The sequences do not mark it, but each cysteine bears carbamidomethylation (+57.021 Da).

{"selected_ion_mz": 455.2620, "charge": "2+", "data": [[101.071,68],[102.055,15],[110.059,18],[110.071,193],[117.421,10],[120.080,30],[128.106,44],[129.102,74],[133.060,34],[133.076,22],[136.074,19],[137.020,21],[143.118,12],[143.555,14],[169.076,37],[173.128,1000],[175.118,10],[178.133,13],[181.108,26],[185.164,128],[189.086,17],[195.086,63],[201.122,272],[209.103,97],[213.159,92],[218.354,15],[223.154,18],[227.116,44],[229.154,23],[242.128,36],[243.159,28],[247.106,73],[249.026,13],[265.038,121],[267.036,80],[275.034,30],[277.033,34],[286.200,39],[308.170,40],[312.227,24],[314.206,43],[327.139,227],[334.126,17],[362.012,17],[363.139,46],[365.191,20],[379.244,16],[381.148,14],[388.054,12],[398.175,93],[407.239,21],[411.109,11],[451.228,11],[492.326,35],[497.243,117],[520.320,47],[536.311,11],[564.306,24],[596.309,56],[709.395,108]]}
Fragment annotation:
m/z 110.071: imm(H)
m/z 133.060: y1
m/z 173.128: a2
m/z 181.108: int. AH-CO
m/z 185.164: int. VL-CO
m/z 195.086: int. HG
m/z 201.122: b2
m/z 209.103: int. AH
m/z 213.159: int. VL
m/z 308.170: int. VAH
m/z 312.227: int. VLV
m/z 314.206: b3
m/z 327.139: y3
m/z 365.191: int. VAHG
m/z 381.148: y4-NH3
m/z 398.175: y4
m/z 407.239: int. VVAH
m/z 497.243: y5
m/z 596.309: y6
m/z 709.395: y7
Ranking:
#1 TVLVVAHGN, near certain
Molecular formula: C40H68N12O12 | Calculated mass: 908.5080 Da | Precursor mass error: +1.6 ppm | Backbone bonds with an ion: 6 of 8 | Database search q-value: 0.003 | Precursor neutral mass: 908.509 Da | Specificity: one end was not made by the enzyme

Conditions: Sample: Saccharomycopsis capsularis. The study asks whether the conserved tRNA-Leu(CAG) gene in Saccharomycopsis yeasts causes CUG codons to be translated as leucine, particularly during sporulation. This dataset profiles the proteome of vegetatively grown S. capsularis CBS7262. One sample was analysed as a fractionated digest and as a whole cell lysate, to check CUG codon translation by mass spectrometry. Experimental condition: strain: CBS7262; material: cells; time: vegetative growth, 3 days; medium: YPD agar. Peptides were produced with trypsin as the protease. MS instrument: Q Exactive. Where isotope peaks gave a fragment's charge, it was converted to its singly charged m/z.